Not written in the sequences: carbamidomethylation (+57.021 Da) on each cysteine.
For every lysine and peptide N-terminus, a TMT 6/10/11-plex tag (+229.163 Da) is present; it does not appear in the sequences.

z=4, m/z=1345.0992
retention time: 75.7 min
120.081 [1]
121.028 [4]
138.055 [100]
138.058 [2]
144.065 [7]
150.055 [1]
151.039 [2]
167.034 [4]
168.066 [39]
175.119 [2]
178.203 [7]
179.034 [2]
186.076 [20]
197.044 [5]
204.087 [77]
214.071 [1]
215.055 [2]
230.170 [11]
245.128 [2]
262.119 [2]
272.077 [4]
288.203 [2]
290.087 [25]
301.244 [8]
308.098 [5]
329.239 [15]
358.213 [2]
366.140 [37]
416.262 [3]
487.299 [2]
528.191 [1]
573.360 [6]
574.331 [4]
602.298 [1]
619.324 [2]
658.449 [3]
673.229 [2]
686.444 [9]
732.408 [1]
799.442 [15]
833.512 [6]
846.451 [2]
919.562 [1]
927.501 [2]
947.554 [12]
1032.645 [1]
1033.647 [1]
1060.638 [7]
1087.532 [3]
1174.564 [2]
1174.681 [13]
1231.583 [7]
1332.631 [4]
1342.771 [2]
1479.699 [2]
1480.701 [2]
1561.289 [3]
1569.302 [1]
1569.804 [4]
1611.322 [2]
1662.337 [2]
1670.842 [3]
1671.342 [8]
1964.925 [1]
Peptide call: VPFIFNINPATTNFTGSCQPQSAQLR with an N-glycan of about 2239 Da, composition not settled, taking the precursor as the M+1 isotope peak (0.90)
Neutral mass: 5376.368 Da
Peak annotations: F immonium at 120.081; HexNAc fragment oxonium at 138.055; HexNAc fragment oxonium at 144.065; HexNAc-2H2O oxonium at 168.066; y1 at 175.119; HexNAc-H2O oxonium at 186.076; HexNAc oxonium at 204.087; cleaved tag at 230.170; internal-PF at 245.128; internal-FN at 262.119; y2 at 288.203; a1 at 301.244; b1 at 329.239; internal-PFI at 358.213; HexHexNAc oxonium at 366.140; y3 at 416.262; y4 at 487.299; Hex2HexNAc oxonium at 528.191; b3 at 573.360; y5 at 574.331; internal-PFIFN at 619.324; a4 at 658.449; b4 at 686.444; internal-PFIFNI at 732.408; y7 at 799.442; b5 at 833.512; a6 at 919.562; y8 at 927.501; b6 at 947.554; a7 at 1032.645; a7 13C at 1033.647; b7 at 1060.638; y9 at 1087.532; y10 at 1174.564; b8 at 1174.681; y11 at 1231.583; y12 at 1332.631; b10 at 1342.771; y13 at 1479.699; y13 13C at 1480.701; Y0^2+ at 1569.302; Y0^2+ 13C at 1569.804; Y1^2+ at 1670.842; Y1^2+ 13C at 1671.342

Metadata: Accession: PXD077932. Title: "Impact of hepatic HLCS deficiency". Organism: Mus musculus. The protease here was trypsin. Mass spectrometer Orbitrap Fusion Lumos, fragmentation HCD.